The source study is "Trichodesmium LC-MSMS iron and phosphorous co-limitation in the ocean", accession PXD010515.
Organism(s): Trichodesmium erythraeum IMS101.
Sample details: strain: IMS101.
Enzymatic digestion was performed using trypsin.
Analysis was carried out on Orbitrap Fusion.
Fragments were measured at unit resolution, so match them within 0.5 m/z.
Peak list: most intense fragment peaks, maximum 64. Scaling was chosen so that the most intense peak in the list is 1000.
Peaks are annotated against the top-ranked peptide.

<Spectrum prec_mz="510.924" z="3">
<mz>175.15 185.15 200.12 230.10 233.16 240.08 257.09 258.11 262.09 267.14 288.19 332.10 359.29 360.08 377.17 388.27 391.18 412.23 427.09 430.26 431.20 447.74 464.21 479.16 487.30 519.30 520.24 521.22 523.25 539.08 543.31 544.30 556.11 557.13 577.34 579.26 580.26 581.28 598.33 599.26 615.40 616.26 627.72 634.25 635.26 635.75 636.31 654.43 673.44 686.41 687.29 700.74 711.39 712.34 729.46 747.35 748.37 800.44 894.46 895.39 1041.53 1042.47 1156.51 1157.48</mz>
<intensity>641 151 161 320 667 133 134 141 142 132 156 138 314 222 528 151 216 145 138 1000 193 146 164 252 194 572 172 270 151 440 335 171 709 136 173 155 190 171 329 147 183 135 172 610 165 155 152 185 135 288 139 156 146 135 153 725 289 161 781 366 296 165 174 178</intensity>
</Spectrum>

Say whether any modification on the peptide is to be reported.
No reportable modification.

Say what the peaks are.
175.15 y1+, 391.18 y3+, 519.30 y4+, 634.25 y5+, 747.35 y6+, 894.46 y7+, 447.74 y7++, 1041.53 y8+, 521.22 y8++, 1156.51 y9+, 579.26 y9++, 635.75 y10++, 233.16 a2+, 520.24 y4+ isotope, 635.26 y5+ isotope, 748.37 y6+ isotope, 895.39 y7+ isotope, 1042.47 y8+ isotope

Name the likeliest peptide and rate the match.
1) LFNDFFLDKTDR	very strong, 99%

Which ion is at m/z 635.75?
m/z 635.75 is due to y10++, that is, the last 10 residues (NDFFLDKTDR), charge 2+.

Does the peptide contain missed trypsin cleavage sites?
Count: 1. Location: after K9.

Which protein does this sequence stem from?
N-acyl-D-glucosamine 2-epimerase (Tery_5018, Q10UZ4), residues 264 to 275.

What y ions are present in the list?
y1, y3, y4, y5, y6, y7, y8, y9 and y10.